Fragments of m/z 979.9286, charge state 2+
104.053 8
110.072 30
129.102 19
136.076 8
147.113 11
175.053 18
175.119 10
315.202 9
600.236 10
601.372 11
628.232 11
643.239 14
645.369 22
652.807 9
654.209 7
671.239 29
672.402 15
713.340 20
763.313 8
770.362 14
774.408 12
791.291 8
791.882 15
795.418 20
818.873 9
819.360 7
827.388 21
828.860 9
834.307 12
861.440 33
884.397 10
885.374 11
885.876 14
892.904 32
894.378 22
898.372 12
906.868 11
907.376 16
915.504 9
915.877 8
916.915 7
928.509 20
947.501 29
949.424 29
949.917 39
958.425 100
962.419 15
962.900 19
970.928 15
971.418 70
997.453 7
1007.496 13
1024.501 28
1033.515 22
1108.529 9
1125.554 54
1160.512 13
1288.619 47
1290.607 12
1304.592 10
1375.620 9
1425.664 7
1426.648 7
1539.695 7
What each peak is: {"147.113": "y1 +K", "645.369": "y5", "774.408": "y6 +E", "861.440": "y7 +S", "1024.501": "y8 +Y", "1125.554": "y9 +T", "1288.619": "y10 +Y", "1425.664": "y11 +H", "713.340": "y11(2+)", "1539.695": "y13 +GG", "770.362": "y13(2+)", "827.388": "y14(2+) +N", "892.904": "y15(2+) +M", "175.053": "b1 +(carb)-M", "671.239": "b6", "834.307": "b7 +Y", "906.868": "b15(2+)", "129.102": "y1-18", "1108.529": "y9-17", "818.873": "y14-17(2+)", "884.397": "y15-17(2+)", "654.209": "b6-17", "898.372": "b15-17(2+)", "643.239": "a6", "970.928": "precursor-18(2+)", "971.418": "precursor-17(2+)", "104.053": "imm M", "110.072": "imm H", "136.076": "imm Y", "907.376": "b15(2+)+i"}
Putative IDs:
* (carb)-MMNGGHYTYSENRVEK | 0.99
Modifications: carbamylation on the N-terminus; Calculated monoisotopic mass: 1957.8411 Da; Precursor mass error: +0.8 ppm; Intensity explained: 52%; Protein match: Parkinson disease protein 7 (PARK7, Q99497); Location: 133-148; Organism: Homo sapiens

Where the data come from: Species: Homo sapiens. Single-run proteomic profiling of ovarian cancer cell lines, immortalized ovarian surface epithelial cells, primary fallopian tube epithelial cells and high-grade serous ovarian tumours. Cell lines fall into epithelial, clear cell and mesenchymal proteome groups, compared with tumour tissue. The peptides come from proteins digested with trypsin. Fragmentation type: HCD.